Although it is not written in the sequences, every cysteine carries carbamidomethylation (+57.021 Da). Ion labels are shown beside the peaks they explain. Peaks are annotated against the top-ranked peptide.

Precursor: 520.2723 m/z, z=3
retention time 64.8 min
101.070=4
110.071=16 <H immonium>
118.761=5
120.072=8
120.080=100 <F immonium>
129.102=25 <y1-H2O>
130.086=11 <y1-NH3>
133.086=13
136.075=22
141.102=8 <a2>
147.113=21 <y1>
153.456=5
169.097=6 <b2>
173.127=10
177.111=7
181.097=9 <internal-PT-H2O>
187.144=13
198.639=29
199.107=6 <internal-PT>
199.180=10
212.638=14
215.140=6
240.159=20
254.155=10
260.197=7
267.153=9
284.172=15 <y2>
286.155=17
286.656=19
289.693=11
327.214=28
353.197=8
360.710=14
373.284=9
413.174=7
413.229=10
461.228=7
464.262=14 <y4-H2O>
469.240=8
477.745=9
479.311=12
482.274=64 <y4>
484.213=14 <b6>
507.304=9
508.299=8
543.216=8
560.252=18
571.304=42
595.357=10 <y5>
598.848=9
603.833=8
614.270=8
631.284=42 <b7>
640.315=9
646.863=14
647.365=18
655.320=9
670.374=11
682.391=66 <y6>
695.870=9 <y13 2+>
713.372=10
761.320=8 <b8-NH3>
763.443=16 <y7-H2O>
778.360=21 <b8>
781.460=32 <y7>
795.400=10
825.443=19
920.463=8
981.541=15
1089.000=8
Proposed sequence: APGSGNFFVSLPTHK, probability 0.99
Molecular formula: C72H107N19O20
Calculated monoisotopic mass: 1557.7940 Da
Error: +0.7 ppm
Backbone bonds with an ion: 9 of 14
Neutral mass: 1557.795 Da

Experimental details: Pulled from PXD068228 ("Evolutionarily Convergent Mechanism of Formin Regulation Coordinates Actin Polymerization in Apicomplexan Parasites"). Taxonomy: Toxoplasma gondii ME49. The sample: strain: ME49; extract: in-gel tryptic digest. Protease: trypsin. Spectra from Orbitrap Eclipse.